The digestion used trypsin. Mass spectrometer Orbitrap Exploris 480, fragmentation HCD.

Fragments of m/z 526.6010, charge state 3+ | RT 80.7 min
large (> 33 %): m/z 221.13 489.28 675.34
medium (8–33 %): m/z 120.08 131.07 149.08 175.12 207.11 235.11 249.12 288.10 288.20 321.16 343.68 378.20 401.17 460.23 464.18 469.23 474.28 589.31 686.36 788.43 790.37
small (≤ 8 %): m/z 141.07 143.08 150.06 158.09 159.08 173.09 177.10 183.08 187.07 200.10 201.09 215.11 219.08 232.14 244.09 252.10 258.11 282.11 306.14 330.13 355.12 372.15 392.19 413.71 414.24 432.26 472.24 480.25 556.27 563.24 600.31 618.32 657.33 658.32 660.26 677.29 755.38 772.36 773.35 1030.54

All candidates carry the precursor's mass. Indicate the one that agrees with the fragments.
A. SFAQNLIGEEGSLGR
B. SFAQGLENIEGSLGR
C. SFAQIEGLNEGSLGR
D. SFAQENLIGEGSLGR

Option D: SFAQENLIGEGSLGR.

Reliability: 99%
Identified fragments: immonium F 120.08 | y1-NH3 158.09 | int. GE-CO 159.08 | y1 175.12 | int. GE 187.07 | int. AQ 200.10 | a2 207.11 | y2-NH3 215.11 | y2 232.14 | b2 235.11 | int. EN 244.09 | int. QE 258.11 | b3 306.14 | int. QEN 372.15 | y4-H2O 414.24 | y4 432.26 | y5 489.28 | b5 563.24 | y6-H2O 600.31 | y6 618.32 | y7-H2O 657.33 | b6-NH3 660.26 | y7 675.34 | b6 677.29 | b7-H2O 772.36 | b7-NH3 773.35 | y8 788.43 | b7 790.37